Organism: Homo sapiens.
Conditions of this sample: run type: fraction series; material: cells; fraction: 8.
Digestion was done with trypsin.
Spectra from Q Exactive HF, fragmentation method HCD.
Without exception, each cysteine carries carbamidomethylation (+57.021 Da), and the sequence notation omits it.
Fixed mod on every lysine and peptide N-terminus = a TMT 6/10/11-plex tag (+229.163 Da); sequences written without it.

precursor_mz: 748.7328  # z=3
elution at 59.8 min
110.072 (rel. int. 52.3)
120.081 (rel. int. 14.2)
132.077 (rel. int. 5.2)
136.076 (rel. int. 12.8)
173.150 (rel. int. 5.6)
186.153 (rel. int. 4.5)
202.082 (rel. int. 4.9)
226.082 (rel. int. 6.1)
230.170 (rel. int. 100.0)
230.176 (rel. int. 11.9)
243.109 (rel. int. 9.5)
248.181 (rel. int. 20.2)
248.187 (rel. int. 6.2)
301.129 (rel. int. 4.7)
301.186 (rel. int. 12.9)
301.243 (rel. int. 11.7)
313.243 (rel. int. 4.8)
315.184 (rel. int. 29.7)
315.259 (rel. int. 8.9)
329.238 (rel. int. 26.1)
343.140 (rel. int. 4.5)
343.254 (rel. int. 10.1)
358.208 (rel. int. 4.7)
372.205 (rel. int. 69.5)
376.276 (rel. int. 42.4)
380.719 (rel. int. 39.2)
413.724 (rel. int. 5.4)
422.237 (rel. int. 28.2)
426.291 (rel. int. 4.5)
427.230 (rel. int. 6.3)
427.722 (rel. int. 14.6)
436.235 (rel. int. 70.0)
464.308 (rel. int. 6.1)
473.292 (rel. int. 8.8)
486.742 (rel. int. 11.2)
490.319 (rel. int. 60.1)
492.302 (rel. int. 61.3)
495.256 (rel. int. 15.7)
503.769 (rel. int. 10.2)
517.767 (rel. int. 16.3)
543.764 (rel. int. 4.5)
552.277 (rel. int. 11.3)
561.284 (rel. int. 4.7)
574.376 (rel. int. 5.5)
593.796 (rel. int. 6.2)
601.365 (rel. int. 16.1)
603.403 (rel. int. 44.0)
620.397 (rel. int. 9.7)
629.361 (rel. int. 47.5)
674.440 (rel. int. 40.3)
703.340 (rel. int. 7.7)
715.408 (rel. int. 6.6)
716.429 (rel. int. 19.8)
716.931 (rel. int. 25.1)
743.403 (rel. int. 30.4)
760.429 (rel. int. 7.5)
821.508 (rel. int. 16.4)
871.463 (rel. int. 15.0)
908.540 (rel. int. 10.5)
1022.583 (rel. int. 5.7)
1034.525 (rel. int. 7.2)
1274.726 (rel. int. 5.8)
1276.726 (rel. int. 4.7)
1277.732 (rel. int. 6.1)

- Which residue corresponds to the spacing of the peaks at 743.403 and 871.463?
  Gap of 128.060 observed, consistent with residue mass 128.059 for glutamine (Q).

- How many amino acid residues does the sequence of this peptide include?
  The peptide is 15 residues long.

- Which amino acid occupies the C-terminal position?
  Lysine, written K.

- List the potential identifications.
  1. VYHNQYSTNSFALNK 99%

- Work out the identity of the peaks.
  imm H 110.072; imm F 120.081; imm Y 136.076; int(NS) 202.082; whole tag 230.170; int(NQ) 243.109; int(YH) 301.129; a1 301.243; b3^2+ 315.184; b1 329.238; b4^2+ 372.205; y1 376.276; b5-H2O^2+ 427.230; b5-NH3^2+ 427.722; b5^2+ 436.235; a2 464.308; y2-NH3 473.292; y2 490.319; b2 492.302; b6^2+ 517.767; b7-H2O^2+ 552.277; b7^2+ 561.284; a3 601.365; y3 603.403; b3 629.361; y4 674.440; b10-H2O^2+ 703.340; a4 715.408; b4 743.403; y5 821.508; b5 871.463; y6 908.540; y7 1022.583; b6 1034.525

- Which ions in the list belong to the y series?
  y1, y2, y3, y4, y5, y6 and y7.

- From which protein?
  Nucleosome-remodeling factor subunit BPTF (BPTF, Q12830), residues 850 to 864.